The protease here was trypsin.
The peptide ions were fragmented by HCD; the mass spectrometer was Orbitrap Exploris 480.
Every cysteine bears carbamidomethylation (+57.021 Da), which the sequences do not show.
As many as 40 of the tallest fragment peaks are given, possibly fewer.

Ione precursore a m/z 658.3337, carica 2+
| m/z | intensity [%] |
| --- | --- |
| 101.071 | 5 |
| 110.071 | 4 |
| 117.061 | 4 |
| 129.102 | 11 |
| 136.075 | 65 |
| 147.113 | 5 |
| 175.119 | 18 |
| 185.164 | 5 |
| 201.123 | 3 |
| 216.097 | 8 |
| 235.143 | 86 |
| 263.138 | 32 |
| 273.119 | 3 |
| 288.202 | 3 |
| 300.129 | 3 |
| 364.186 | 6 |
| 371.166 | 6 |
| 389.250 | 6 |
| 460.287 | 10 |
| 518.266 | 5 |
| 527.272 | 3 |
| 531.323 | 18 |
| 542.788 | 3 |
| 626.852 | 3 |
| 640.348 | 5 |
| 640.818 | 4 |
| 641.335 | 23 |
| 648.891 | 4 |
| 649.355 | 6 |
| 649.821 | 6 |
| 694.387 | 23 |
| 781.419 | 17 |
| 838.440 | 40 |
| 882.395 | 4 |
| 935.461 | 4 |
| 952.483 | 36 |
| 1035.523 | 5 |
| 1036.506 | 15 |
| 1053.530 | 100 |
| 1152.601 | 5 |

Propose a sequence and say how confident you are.
YVTNGSYAATLR (near certain, 99%)

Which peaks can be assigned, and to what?
175.119 (y1); 288.202 (y2); 389.250 (y3); 460.287 (y4); 531.323 (y5); 694.387 (y6); 781.419 (y7); 838.440 (y8); 952.483 (y9); 1053.530 (y10); 527.272 (y10 2+); 1152.601 (y11); 263.138 (b2); 364.186 (b3); 935.461 (y9-NH3); 1035.523 (y10-H2O); 1036.506 (y10-NH3); 518.266 (y10-H2O 2+); 235.143 (a2); 649.821 (parent-NH3 2+); 201.123 (internal VT); 216.097 (internal TN); 273.119 (internal TNG); 136.075 (imm(Y))

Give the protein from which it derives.
Acyl-CoA dehydrogenase (mmgC, A0A6N2VPT5, Bacteroides intestinalis), residues 450 to 461; it is shared, with other genes numbering 4.

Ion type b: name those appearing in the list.
b2 and b3.

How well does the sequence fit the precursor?
Against the calculated m/z of 658.3357, the error is -3.0 ppm.